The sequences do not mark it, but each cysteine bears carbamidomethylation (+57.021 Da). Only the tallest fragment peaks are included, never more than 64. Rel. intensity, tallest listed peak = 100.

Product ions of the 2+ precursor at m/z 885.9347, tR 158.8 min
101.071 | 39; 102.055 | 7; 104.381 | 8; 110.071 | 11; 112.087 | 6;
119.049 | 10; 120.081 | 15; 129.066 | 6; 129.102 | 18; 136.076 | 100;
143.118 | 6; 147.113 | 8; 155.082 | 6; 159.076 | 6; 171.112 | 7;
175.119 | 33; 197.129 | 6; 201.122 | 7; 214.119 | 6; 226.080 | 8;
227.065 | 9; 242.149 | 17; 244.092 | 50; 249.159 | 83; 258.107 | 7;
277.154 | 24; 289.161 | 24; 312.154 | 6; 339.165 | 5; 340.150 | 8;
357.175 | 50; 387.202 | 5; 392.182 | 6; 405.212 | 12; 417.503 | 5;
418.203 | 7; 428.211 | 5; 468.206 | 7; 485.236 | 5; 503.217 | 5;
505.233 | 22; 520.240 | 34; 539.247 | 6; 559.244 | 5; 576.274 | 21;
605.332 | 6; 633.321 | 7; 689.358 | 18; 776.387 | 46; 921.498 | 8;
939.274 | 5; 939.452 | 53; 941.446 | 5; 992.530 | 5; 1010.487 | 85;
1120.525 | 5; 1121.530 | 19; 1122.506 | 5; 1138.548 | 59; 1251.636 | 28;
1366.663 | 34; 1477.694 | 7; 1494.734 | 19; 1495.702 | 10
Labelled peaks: 101.07 imm(Q), 102.06 imm(E), 112.09 imm(R-NH3), 136.08 imm(Y), 159.08 int(AS), 175.12 y1, 201.12 int(SL), 242.15 int(IQ), 244.09 int(QD), 249.16 a2, 277.15 b2, 289.16 y2, 357.18 int(IQD), 387.20 b3-H2O, 405.21 b3, 418.20 y3, 428.21 int(DLQA), 485.24 int(QDLQ), 503.22 b4-NH3, 505.23 y4, 520.24 b4, 559.24 y5-NH3, 576.27 y5, 605.33 a5, 633.32 b5, 689.36 y6, 776.39 y7, 939.45 y8, 1010.49 y9, 1120.53 y10-H2O, 1121.53 y10-NH3, 1138.55 y10, 1251.64 y11, 1366.66 y12, 1477.69 y13-NH3
Best match: YIQDLQAYSLASENR
Confidence: secure, 99%
Precursor error: -2.0 ppm
Share of listed intensity explained: 80%
Backbone bonds with an ion: 13 of 14
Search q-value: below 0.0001
Protein: TonB-dependent vitamin B12 receptor (L490_4280, A0ABR4RIZ5)
Measured neutral mass: 1769.855 Da

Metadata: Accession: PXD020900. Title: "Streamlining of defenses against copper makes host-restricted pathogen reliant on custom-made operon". Organism(s): Bordetella bronchiseptica. Sample conditions: material: cells; medium: Stainer-Scholte medium. Proteins were cut into peptides with trypsin. The instrument used was Q Exactive.